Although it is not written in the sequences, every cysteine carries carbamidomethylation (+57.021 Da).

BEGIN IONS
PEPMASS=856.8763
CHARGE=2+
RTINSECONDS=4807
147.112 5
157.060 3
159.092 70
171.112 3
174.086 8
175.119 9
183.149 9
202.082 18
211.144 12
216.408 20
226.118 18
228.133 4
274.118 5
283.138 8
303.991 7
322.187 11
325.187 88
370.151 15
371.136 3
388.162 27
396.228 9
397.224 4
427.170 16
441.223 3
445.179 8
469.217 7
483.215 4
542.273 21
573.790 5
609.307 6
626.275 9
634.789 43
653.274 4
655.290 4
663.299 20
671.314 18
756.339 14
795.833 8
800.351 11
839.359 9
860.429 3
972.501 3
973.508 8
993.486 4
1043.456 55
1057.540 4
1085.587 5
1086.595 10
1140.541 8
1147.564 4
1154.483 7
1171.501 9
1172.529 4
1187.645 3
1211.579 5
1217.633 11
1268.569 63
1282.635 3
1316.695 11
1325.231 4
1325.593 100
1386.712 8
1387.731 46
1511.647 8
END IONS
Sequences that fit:
1) NSWGPQWGEEGYFR, secure
Formula: C79H101N21O23
Explained intensity: 62%
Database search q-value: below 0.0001
Protein: Cathepsin W (CTSW, F1MHV4)
Protein positions: 329-342
Neutral mass: 1711.738 Da
Residues whose order the peaks leave open: N1-S2, P5-Q6, W7-G8, G11-Y12
Labelled peaks: 1325.593 [y11]; 159.092 [Imm-W]; 1268.569 [y10]; 1043.456 [y8]; 634.789 [y10 2+]; 388.162 [b3]; 542.273 [y4]; 663.299 [y11 2+]; 671.314 [y5]; 226.118 [internal-PQ]; 202.082 [b2]; 427.170 [b4-H2O]; 370.151 [b3-H2O]; 756.339 [y12 2+]; 322.187 [y2]; 800.351 [y6]; 175.119 [y1]; 626.275 [y10-NH3 2+]; 445.179 [b4]; 174.086 [a2]; 283.138 [internal-GPQ]; 469.217 [internal-WGPQ]; 1154.483 [y9-NH3]; 274.118 [internal-SW]; 653.274 [b6-NH3]; 371.136 [b3-NH3]

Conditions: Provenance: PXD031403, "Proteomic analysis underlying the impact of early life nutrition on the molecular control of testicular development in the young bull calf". The biological source of the sample is Bos taurus. Sample conditions: material: testes parenchyma. Peptides were generated by digestion with trypsin. Spectra from Q Exactive, fragmentation method HCD.